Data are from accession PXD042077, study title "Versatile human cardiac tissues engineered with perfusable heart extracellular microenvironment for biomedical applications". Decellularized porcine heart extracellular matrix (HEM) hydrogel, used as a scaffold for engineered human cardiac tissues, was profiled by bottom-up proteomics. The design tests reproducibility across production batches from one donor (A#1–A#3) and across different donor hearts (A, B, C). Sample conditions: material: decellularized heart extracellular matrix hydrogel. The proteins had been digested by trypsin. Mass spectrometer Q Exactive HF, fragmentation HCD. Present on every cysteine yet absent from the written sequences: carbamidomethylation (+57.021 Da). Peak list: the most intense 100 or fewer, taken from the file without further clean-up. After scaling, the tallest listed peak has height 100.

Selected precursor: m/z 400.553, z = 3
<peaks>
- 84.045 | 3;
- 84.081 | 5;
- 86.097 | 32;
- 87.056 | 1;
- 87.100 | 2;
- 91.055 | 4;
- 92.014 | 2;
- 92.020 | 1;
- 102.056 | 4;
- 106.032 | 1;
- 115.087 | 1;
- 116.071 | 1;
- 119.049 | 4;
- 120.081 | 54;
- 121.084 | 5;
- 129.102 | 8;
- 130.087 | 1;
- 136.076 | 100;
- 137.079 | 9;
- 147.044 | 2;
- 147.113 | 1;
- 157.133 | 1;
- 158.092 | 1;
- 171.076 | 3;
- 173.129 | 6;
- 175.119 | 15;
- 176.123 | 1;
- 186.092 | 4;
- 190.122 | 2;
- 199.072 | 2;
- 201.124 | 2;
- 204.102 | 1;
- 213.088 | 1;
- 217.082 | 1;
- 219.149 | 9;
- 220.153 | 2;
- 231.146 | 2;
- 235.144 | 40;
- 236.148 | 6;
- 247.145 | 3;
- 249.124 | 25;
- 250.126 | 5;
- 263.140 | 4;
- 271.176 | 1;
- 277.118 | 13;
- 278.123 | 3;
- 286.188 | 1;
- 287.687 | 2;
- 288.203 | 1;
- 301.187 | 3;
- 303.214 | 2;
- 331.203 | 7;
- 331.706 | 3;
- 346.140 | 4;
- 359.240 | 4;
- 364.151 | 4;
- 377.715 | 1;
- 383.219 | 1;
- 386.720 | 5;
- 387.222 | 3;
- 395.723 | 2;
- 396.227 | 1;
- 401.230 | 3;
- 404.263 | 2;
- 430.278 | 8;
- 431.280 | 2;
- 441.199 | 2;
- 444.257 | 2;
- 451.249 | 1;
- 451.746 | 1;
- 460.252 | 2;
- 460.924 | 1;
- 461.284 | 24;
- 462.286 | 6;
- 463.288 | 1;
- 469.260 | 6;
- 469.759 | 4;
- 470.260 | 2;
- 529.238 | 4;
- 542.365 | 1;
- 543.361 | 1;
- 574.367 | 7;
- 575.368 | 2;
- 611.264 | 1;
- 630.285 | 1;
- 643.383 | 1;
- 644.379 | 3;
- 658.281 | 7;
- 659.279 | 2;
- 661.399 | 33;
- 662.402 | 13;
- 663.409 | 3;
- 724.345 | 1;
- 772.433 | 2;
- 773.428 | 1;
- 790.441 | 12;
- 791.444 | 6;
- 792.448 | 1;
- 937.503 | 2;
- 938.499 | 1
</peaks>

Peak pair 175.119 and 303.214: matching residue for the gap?
Taking the difference yields 128.095, in agreement with lysine (K), residue mass 128.095.

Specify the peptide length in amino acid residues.
Residues: 10.

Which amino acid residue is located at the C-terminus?
R (arginine).

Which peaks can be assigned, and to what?
175.12 [y1]; 303.21 [y2]; 404.26 [y3]; 461.28 [y4]; 231.15 [y4^2]; 574.37 [y5]; 287.69 [y5^2]; 661.40 [y6]; 331.20 [y6^2]; 790.44 [y7]; 395.72 [y7^2]; 937.50 [y8]; 469.26 [y8^2]; 263.14 [b2]; 158.09 [y1-NH3]; 286.19 [y2-NH3]; 444.26 [y4-NH3]; 643.38 [y6-H2O]; 644.38 [y6-NH3]; 772.43 [y7-H2O]; 386.72 [y7-H2O^2]; 460.25 [y8-H2O^2]; 235.14 [a2]; 173.13 [int SI-CO]; 199.07 [int ES-H2O]; 201.12 [int SI]; 217.08 [int ES]; 219.15 [int VF-CO]; 247.15 [int VF]; 249.12 [int FE-CO]; 277.12 [int FE]; 346.14 [int FES-H2O]; 364.15 [int FES]; 84.05 [imm E-H2O]; 84.08 [imm K-NH3]; 86.10 [imm L/I]; 102.06 [imm E]; 120.08 [imm F]; 136.08 [imm Y]; 87.10 [imm L/I M+1]; 121.08 [imm F M+1]; 137.08 [imm Y M+1]; 176.12 [y1 M+1]; 220.15 [int VF-CO M+1]; 236.15 [a2 M+1]; 250.13 [int FE-CO M+1]; 278.12 [int FE M+1]; 331.71 [y6^2 M+1]; 387.22 [y7-H2O^2 M+1]; 396.23 [y7^2 M+1]; 462.29 [y4 M+1]; 463.29 [y4 M+2]; 469.76 [y8^2 M+1]; 470.26 [y8^2 M+2]; 575.37 [y5 M+1]; 662.40 [y6 M+1]; 663.41 [y6 M+2]; 791.44 [y7 M+1]; 792.45 [y7 M+2]; 938.50 [y8 M+1]

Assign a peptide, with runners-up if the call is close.
YVFESIGTKR (confidence 99%)

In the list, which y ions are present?
y1, y2, y3, y4, y5, y6, y7 and y8.

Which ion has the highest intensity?
m/z 136.076 is due to imm Y, that is, the immonium ion of tyrosine.

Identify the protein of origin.
Myosin-binding protein C, cardiac-type (A0A481B669), residues 251 to 260.

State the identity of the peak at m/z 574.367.
m/z 574.367 represents y5, namely the last 5 residues (IGTKR), charge 1+.